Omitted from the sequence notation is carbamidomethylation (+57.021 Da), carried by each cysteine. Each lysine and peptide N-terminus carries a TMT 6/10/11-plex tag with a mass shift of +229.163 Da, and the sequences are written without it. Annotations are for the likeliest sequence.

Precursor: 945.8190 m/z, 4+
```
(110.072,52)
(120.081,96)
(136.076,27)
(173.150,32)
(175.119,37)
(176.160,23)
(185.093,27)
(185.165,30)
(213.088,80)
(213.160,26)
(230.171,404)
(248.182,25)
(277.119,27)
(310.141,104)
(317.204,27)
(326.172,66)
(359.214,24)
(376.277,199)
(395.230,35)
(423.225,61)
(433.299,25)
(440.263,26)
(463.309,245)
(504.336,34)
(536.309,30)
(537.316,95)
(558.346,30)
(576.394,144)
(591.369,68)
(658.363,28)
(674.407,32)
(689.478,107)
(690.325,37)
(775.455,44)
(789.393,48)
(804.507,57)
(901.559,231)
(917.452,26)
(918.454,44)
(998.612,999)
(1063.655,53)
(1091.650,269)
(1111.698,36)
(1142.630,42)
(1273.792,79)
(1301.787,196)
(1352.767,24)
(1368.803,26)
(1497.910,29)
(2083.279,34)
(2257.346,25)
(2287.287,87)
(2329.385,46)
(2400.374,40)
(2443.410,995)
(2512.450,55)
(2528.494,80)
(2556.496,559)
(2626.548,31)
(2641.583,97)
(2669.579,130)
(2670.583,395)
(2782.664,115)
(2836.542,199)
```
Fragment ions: 376.277 -> y_1 +K, 463.309 -> y_2 +S, 576.394 -> y_3 +I, 689.478 -> y_4 +I, 804.507 -> y_5 +D, 901.559 -> y_6 +P, 998.612 -> y_7 +P, 1111.698 -> y_8 +L, 317.204 -> b_1 +S, 1091.650 -> b_7, 1301.787 -> b_9 +PL, 1497.910 -> b_11 +PV, 2083.279 -> b_14 +VKE, 2257.346 -> b_16 +SS, 2443.410 -> b_18 +AD, 2556.496 -> b_19 +L, 2669.579 -> b_20 +L, 2782.664 -> b_21 +L, 1063.655 -> a_7, 1273.792 -> a_9, 2528.494 -> a_19, 2641.583 -> a_20, 185.093 -> internal PD-CO, 213.088 -> internal PD, 310.141 -> internal PPD, 326.172 -> internal PDI, 423.225 -> internal LPPD, 536.309 -> internal PPDII, 230.171 -> cleaved tag, 2670.583 -> b_20+i
Best hit: SSGTTAKPLPVVKESSADLLLPPDIISK
Assignment confidence: 0.99
Also possible: -
Modifications: only the fixed ones; Formula: C160[13C]16H299N35[15N]4O50; Precursor mass error: -0.1 ppm; Bond coverage: 16 of 27; Taxon: Homo sapiens; Order taken from the database: S2-K7, P8-L9, P10-V11, V12-E14, A17-D18

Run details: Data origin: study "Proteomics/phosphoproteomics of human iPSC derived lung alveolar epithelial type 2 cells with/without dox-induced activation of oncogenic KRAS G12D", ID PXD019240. Species of origin: Homo sapiens. Experimental condition: strain: iPSC line with NKX2-1 GFP and SFTPC tdTomato reporters; material: iPSC-derived alveolar epithelial type 2 cells; genotype: doxycycline-inducible KRAS G12D in AAVS1; extract: whole proteome; tmt mix: doxycycline vs vehicle. The proteins were cleaved with trypsin. Run on Q Exactive HF-X. Where isotope peaks gave a fragment's charge, it was converted to its singly charged m/z.